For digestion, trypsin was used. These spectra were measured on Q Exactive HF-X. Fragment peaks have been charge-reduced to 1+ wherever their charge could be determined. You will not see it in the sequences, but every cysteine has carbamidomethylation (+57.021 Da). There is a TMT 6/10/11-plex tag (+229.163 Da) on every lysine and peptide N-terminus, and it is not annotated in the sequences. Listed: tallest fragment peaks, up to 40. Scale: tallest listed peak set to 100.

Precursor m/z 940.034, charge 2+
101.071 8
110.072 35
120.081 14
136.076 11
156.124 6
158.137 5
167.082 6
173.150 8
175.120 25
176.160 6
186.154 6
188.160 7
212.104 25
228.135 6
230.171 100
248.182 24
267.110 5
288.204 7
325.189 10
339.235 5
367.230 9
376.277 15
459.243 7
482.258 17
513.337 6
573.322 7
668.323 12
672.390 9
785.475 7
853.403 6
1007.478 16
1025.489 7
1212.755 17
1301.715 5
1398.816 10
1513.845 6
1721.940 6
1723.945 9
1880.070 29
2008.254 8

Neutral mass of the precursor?
A neutral mass of 1878.053 Da follows from (m/z − 1.00728) × 2.

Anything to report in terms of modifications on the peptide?
None to report.

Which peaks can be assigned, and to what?
| m/z | ion |
|---|---|
| 101.07 | immonium Q |
| 110.07 | immonium H |
| 175.12 | y1+ |
| 230.17 | intact tag |
| 288.20 | y2+ |
| 339.24 | a1+ |
| 367.23 | b1+ |
| 482.26 | b2+ |
| 668.32 | b4+ |
| 853.40 | b6+ |
| 1007.48 | b8-H2O+ |
| 1025.49 | b8+ |

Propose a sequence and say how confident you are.
1. HDADGQATLLNLLLR, 99%

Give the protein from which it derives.
26S proteasome non-ATPase regulatory subunit 3 (PSMD3, O43242), residues 242 to 256.

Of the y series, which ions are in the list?
y1 and y2.

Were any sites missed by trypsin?
None present.

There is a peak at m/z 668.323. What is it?
m/z 668.323 is identified as b4+, representing the first 4 residues (HDAD), charge 1+.